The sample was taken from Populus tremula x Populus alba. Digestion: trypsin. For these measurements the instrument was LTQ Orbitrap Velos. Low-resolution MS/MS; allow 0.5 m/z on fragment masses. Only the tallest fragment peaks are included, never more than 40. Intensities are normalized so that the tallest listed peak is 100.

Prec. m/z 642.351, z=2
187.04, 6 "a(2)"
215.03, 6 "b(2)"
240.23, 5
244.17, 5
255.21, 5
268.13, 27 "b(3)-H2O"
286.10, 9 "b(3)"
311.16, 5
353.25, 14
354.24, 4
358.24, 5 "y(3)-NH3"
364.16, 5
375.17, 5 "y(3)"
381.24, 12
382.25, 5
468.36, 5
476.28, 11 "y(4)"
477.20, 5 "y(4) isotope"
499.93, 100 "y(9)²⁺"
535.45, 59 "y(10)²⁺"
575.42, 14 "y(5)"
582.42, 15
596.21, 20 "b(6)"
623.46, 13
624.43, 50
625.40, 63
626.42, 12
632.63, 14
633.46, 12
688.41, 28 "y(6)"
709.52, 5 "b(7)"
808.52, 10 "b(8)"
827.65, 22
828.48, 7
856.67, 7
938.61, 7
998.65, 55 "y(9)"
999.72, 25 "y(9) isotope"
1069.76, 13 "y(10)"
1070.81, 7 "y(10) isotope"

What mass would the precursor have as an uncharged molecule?
1282.687 Da, the result of (m/z minus 1.00728) times 2.

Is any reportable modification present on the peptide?
No modification to report.

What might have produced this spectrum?
  DVAPNVIVTEAR	almost certain

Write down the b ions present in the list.
b2, b3, b6, b7 and b8.

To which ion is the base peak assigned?
The ion observed at m/z 499.93 is y(9)²⁺. It represents the last 9 residues (PNVIVTEAR), charge 2+.

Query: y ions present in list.
y3, y4, y5, y6, y9 and y10.

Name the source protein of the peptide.
Uncharacterized protein (POPTR_014G111600v4, A0ACC0RZD8, Populus trichocarpa), residues 88 to 99 (not unique: other genes encoding it, 5).